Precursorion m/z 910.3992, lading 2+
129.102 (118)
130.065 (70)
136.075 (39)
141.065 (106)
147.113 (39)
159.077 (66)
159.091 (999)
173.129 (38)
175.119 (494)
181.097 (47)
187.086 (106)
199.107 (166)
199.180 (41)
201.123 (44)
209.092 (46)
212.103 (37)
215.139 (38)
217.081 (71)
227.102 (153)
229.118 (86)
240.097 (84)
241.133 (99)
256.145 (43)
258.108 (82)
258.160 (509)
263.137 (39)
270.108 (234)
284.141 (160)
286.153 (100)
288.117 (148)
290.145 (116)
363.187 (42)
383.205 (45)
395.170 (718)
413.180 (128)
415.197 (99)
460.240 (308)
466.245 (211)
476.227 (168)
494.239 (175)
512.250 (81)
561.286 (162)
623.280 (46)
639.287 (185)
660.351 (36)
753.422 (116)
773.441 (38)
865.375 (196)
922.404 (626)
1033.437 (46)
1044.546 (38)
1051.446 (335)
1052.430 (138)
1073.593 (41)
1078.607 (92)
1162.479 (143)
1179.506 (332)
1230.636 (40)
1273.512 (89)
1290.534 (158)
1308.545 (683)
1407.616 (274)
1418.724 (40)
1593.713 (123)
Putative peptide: EPWVEQEGPEYWDR
Confidence in the match: 0.99
Not ruled out: none close
Modified residues: none; Calculated monoisotopic mass: 1818.7849 Da; Share of listed intensity explained: 73%; Backbone bonds with an ion: 11 of 13; Neutral mass: 1818.784 Da
Explained peaks: 136.075 is imm. Y, 159.091 is imm. W, 175.119 is y1, 199.107 is a2, 201.123 is internal VE-CO, 209.092 is b2-H2O, 227.102 is b2, 229.118 is internal VE, 240.097 is internal EQ-H2O, 256.145 is internal PW-CO, 258.108 is internal EQ, 258.160 is internal WV-CO, 284.141 is internal PW, 286.153 is internal WV, 290.145 is y2, 383.205 is internal PWV, 395.170 is b3-H2O, 413.180 is b3, 415.197 is internal WVE, 476.227 is y3, 494.239 is b4-H2O, 512.250 is b4, 623.280 is b5-H2O, 639.287 is y4, 865.375 is y6, 922.404 is y7, 1033.437 is y8-H2O, 1051.446 is y8, 1162.479 is y9-NH3, 1179.506 is y9, 1290.534 is y10-H2O, 1308.545 is y10, 1407.616 is y11

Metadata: Taxon: Homo sapiens. Sample conditions: clinical group: rheumatoid arthritis; material: CD14+ monocytes; treatment: tocilizumab; time: 4 months; method: LC-MS/MS Q Exactive. Fragmentation method: HCD.